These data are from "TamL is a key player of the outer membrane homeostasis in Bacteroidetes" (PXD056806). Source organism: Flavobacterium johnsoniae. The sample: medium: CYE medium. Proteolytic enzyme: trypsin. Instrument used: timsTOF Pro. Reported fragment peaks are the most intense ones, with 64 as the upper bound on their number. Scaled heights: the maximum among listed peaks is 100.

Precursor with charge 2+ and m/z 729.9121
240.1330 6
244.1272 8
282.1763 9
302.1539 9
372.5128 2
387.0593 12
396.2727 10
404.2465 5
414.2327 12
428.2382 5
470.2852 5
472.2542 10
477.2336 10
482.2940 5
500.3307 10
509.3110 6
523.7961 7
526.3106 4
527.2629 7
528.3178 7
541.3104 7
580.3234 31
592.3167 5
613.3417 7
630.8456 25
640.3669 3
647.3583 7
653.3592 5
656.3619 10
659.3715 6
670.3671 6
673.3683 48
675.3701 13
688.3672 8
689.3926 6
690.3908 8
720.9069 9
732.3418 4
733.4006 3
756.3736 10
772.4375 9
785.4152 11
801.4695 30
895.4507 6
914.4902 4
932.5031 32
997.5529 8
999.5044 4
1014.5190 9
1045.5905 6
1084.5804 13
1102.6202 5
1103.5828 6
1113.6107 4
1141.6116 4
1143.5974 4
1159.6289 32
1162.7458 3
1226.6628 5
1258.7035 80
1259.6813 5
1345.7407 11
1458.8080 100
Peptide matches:
- ISVGGLMLFHGISK (99%)
PTMs: none | Precursor error: +2.2 ppm | Species: Flavobacterium johnsoniae | Residues whose order the peaks leave open: G11-I12, S13-K14
Interpreted peaks: 244.1272 (internal SVG); 282.1763 (b3-H2O+); 302.1539 (internal GLM); 404.2465 (y4+); 414.2327 (b5+); 509.3110 (b6-H2O+); 541.3104 (y5+); 580.3234 (y11++); 613.3417 (b12++); 670.3671 (y6-H2O+); 673.3683 (y13++); 688.3672 (y6+); 720.9069 (precursor-H2O++); 801.4695 (y7+); 914.4902 (y8-H2O+); 932.5031 (y8+); 1045.5905 (y9+); 1084.5804 (y10-H2O+); 1102.6202 (y10+); 1141.6116 (y11-H2O+); 1159.6289 (y11+); 1258.7035 (y12+); 1345.7407 (y13+); 1458.8080 (precursor+)